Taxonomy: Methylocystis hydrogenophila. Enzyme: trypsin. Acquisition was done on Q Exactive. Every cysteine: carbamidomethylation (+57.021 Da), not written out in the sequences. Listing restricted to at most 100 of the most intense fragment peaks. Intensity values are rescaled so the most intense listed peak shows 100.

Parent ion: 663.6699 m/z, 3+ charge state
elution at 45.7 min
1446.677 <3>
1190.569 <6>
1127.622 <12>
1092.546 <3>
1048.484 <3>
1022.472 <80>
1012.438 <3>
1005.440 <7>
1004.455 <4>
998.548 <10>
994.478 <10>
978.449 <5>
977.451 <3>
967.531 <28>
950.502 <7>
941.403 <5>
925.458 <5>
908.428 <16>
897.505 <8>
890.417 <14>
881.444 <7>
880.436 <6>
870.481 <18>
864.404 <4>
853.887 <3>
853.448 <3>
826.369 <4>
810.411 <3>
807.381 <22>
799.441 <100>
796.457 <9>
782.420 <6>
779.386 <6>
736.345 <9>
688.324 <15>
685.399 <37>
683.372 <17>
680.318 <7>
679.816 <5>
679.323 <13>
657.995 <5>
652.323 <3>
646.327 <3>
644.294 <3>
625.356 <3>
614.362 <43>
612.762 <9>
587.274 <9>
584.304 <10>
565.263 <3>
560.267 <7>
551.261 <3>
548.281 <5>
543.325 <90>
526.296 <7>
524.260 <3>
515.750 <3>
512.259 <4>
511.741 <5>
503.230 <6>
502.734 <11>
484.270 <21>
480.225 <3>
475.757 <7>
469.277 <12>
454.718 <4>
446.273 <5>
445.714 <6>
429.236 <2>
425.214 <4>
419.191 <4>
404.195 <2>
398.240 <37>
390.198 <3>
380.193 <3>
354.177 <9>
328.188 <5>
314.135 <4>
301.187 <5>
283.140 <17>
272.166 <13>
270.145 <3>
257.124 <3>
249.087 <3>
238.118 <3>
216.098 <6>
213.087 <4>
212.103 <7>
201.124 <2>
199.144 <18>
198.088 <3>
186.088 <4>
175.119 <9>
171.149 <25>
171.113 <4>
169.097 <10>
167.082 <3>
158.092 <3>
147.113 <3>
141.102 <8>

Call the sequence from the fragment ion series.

Precursor record: m/z 663.6699 | charge 3+ | neutral mass 1987.988 Da.

y fragments, read from the C-terminus, starting with one water and one proton (19.018):
y1 175.119: +156.101 = R
y? 446.273: +271.154 = a stretch of undetermined residues
y? 543.325: +97.052 = P
y? 614.362: +71.037 = A
y? 685.399: +71.037 = A
y? 799.441: +114.042 = N
y? 870.481: +71.040 = A
y? 967.531: +97.050 = P
Last y ion to MH+: 1021.46 = a stretch of undetermined residues

Here is the b series, read from the N-terminus and starting from a proton (1.007):
b? 548.281: +547.274 = a stretch of undetermined residues
b? 679.323: +131.042 = M
b? 736.345: +57.022 = G
b? 807.381: +71.036 = A
b? 908.428: +101.047 = T
b? 1022.472: +114.044 = N
b? 1190.569: +168.097 = a gap consistent with A + P
b? 1446.677: +256.108 = a mass that would fit Q + Q

That gives [547.274 Da]MGATNPANAAP[271.154 Da]R; these steps do not settle the rest.

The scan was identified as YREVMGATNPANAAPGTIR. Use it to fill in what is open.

- YREV: calculated 547.275, observed 547.274
- GTI: calculated 271.153, observed 271.154
Peptide mass: 1987.990 Da (calculated).

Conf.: 0.99
Interpreted peaks: 141.102 (int. PA-CO); 158.092 (y1-NH3); 169.097 (int. PA); 175.119 (y1); 186.088 (int. AN); 198.088 (int. TN-H2O); 212.103 (int. NP); 216.098 (int. TN); 257.124 (int. ANA); 272.166 (y5(2+)); 283.140 (int. NPA); 354.177 (int. PANA); 404.195 (b7(2+)); 425.214 (int. PANAA); 445.714 (b8-H2O(2+)); 446.273 (y4); 454.718 (b8(2+)); 475.757 (y10-NH3(2+)); 484.270 (y10(2+)); 502.734 (b9-H2O(2+)); 503.230 (b9-NH3(2+)); 511.741 (b9(2+)); 526.296 (y5-NH3); 543.325 (y5); 548.281 (b4); 551.261 (b10-H2O(2+)); 560.267 (b10(2+)); 587.274 (b11-NH3(2+)); 614.362 (y6); 644.294 (b12-NH3(2+)); 657.995 (p-NH3(3+)); 679.323 (b5); 679.816 (b13-NH3(2+)); 680.318 (b13-NH3(2+) isotope); 685.399 (y7); 688.324 (b13(2+)); 736.345 (b6); 779.386 (a7); 782.420 (y8-NH3); 799.441 (y8); 807.381 (b7); 853.448 (y9-NH3); 870.481 (y9); 880.436 (a8); 881.444 (a8 isotope); 890.417 (b8-H2O); 908.428 (b8); 950.502 (y10-NH3); 967.531 (y10); 994.478 (a9); 1004.455 (b9-H2O); 1005.440 (b9-NH3); 1022.472 (b9); 1190.569 (b11); 1446.677 (b14)